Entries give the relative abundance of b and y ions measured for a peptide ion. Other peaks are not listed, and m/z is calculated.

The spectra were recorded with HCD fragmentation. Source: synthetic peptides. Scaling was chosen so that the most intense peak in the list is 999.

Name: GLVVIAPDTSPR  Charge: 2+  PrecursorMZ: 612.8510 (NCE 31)
* 171.113=230 <b2>
* 175.119=30 <y1>
* 270.181=989 <b3>
* 272.172=30 <y2>
* 336.669=140 <y6 2+>
* 359.204=20 <y3>
* 369.250=430 <b4>
* 372.188=60 <y7 2+>
* 460.251=260 <y4>
* 482.334=90 <b5>
* 553.371=50 <b6>
* 575.278=40 <y5>
* 672.331=999 <y6>
* 743.368=949 <y7>
* 856.452=889 <y8>
* 955.521=400 <y9>
* 1054.589=40 <y10>

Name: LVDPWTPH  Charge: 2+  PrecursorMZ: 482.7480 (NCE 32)
* 156.077=310 <y1>
* 213.160=230 <b2>
* 253.130=999 <y2>
* 319.158=230 <y5 2+>
* 328.187=130 <b3>
* 354.177=180 <y3>
* 376.672=50 <y6 2+>
* 540.257=100 <y4>
* 637.309=380 <y5>
* 752.336=150 <y6>

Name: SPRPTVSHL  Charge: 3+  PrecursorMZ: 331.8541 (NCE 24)
* 132.102=30 <y1>
* 171.100=20 <b3 2+>
* 269.161=60 <y2>
* 270.150=10 <b5 2+>
* 327.184=60 <y6 2+>
* 341.193=50 <b3>
* 356.193=120 <y3>
* 405.235=170 <y7 2+>
* 431.730=20 <b8 2+>
* 453.761=999 <y8 2+>
* 455.261=60 <y4>
* 539.294=60 <b5>
* 556.309=30 <y5>
* 638.362=100 <b6>
* 653.362=40 <y6>
* 725.394=30 <b7>

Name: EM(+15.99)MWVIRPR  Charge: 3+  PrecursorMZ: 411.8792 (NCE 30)
* 175.119=50 <y1>
* 214.640=20 <y3 2+>
* 271.182=90 <y4 2+>
* 272.172=50 <y2>
* 277.085=10 <b2>
* 320.716=320 <y5 2+>
* 413.756=599 <y6 2+>
* 428.273=20 <y3>
* 479.276=999 <y7 2+>
* 541.357=40 <y4>
* 552.794=20 <y8 2+>
* 640.425=50 <y5>
* 826.505=10 <y6>

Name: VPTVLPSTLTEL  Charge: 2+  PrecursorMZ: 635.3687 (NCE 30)
* 132.102=529 <y1>
* 197.128=759 <b2>
* 261.145=260 <y2>
* 298.176=559 <b3>
* 362.192=420 <y3>
* 397.245=509 <b4>
* 510.329=999 <b5>
* 607.381=70 <b6>
* 694.413=270 <b7>
* 760.409=380 <y7>
* 795.461=879 <b8>
* 908.545=460 <b9>
* 1009.593=150 <b10>
* 1138.635=140 <b11>

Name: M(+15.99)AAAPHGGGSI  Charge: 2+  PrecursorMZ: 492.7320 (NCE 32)
* 110.071=190 <H immonium>
* 132.102=230 <y1>
* 219.080=769 <b2>
* 219.134=120 <y2>
* 276.155=30 <y3>
* 290.117=340 <b3>
* 348.177=20 <y8 2+>
* 361.154=60 <b4>
* 383.669=20 <b9 2+>
* 390.198=90 <y5>
* 427.185=40 <b10 2+>
* 458.207=70 <b5>
* 527.257=410 <y6>
* 595.266=30 <b6>
* 624.310=999 <y7>
* 695.347=430 <y8>
* 766.384=679 <y9>
* 837.421=240 <y10>
* 853.362=50 <b10>

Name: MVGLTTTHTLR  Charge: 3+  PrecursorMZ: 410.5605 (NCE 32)
* 175.119=320 <y1>
* 231.116=330 <b2>
* 263.658=280 <y4 2+>
* 288.138=100 <b3>
* 288.203=160 <y2>
* 314.182=330 <y5 2+>
* 364.706=320 <y6 2+>
* 389.251=559 <y3>
* 415.230=759 <y7 2+>
* 421.215=10 <b8 2+>
* 471.772=140 <y8 2+>
* 500.283=460 <y9 2+>
* 526.310=819 <y4>
* 549.817=90 <y10 2+>
* 627.357=869 <y5>
* 728.405=899 <y6>
* 829.453=999 <y7>
* 942.537=40 <y8>
* 999.558=100 <y9>

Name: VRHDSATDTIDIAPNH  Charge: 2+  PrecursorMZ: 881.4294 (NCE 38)
* 156.077=999 <y1>
* 256.177=60 <b2>
* 270.120=240 <y2>
* 367.172=549 <y3>
* 393.236=40 <b3>
* 438.210=170 <y4>
* 441.707=90 <b8 2+>
* 492.231=120 <b9 2+>
* 508.263=250 <b4>
* 548.773=20 <b10 2+>
* 551.294=20 <y5>
* 595.295=30 <b5>
* 606.286=240 <b11 2+>
* 666.332=50 <b6>
* 767.379=30 <b7>
* 882.406=340 <b8>
* 983.454=60 <b9>
* 1096.538=40 <b10>
* 1167.564=30 <y11>
* 1211.565=749 <b11>
* 1324.649=120 <b12>
* 1395.686=150 <b13>
* 1606.782=30 <b15>

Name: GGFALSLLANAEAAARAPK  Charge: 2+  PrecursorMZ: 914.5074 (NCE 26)
* 244.166=380 <y2>
* 262.119=60 <b3>
* 315.203=140 <y3>
* 333.156=260 <b4>
* 446.240=230 <b5>
* 471.304=210 <y4>
* 533.272=130 <b6>
* 542.341=210 <y5>
* 613.378=150 <y6>
* 646.356=200 <b7>
* 648.375=50 <y13 2+>
* 684.415=220 <y7>
* 691.891=190 <y14 2+>
* 748.433=170 <y15 2+>
* 757.410=50 <b16 2+>
* 759.440=220 <b8>
* 783.952=160 <y16 2+>
* 792.928=60 <b17 2+>
* 813.458=230 <y8>
* 830.477=180 <b9>
* 884.495=220 <y9>
* 885.997=50 <y18 2+>
* 998.538=589 <y10>
* 1015.557=100 <b11>
* 1069.575=999 <y11>
* 1144.600=100 <b12>
* 1182.659=519 <y12>
* 1295.743=210 <y13>
* 1357.711=40 <b15>
* 1382.775=320 <y14>
* 1513.812=70 <b16>
* 1584.849=60 <b17>

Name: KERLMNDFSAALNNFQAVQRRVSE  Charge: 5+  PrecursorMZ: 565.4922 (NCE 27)
* 148.060=140 <y1>
* 387.714=10 <y6 2+>
* 407.223=20 <y10 3+>
* 437.249=20 <y7 2+>
* 444.224=70 <b7 2+>
* 472.767=180 <y8 2+>
* 490.262=10 <y4>
* 517.758=80 <b8 2+>
* 520.946=40 <y13 3+>
* 535.600=30 <b14 3+>
* 536.797=450 <y9 2+>
* 561.274=170 <b9 2+>
* 596.793=539 <b10 2+>
* 610.331=410 <y10 2+>
* 632.311=999 <b11 2+>
* 667.352=519 <y11 2+>
* 688.853=140 <b12 2+>
* 724.374=839 <y12 2+>
* 745.875=80 <b13 2+>
* 772.413=140 <b6>
* 774.422=30 <y6>
* 780.916=110 <y13 2+>
* 802.896=80 <b14 2+>
* 816.434=40 <y14 2+>

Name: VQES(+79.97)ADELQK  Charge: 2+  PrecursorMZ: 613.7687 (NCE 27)
* 147.113=280 <y1>
* 228.134=999 <b2>
* 275.171=190 <y2>
* 357.177=130 <b3>
* 388.255=100 <y3>
* 517.298=130 <y4>
* 564.234=410 <y9 2+>
* 632.325=210 <y5>
* 703.362=130 <y6>
* 870.360=210 <y7>
* 999.403=400 <y8>

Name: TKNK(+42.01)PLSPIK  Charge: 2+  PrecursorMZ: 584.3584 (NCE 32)
* 147.113=310 <y1>
* 230.150=310 <b2>
* 260.197=30 <y2>
* 344.193=110 <b3>
* 357.250=400 <y3>
* 444.282=210 <y4>
* 454.764=110 <b8 2+>
* 514.298=200 <b4>
* 533.835=210 <y9 2+>
* 654.419=909 <y6>
* 724.435=40 <b6>
* 811.467=210 <b7>
* 824.524=290 <y7>
* 938.567=999 <y8>
* 1021.604=100 <b9>

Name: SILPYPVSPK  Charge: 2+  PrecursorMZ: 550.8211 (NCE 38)
* 147.113=130 <y1>
* 201.123=669 <b2>
* 244.166=270 <y2>
* 264.163=30 <y5 2+>
* 314.207=30 <b3>
* 331.198=360 <y3>
* 345.695=10 <y6 2+>
* 394.221=120 <y7 2+>
* 430.266=40 <y4>
* 527.319=999 <y5>
* 690.382=210 <y6>
* 787.435=519 <y7>
* 900.519=100 <y8>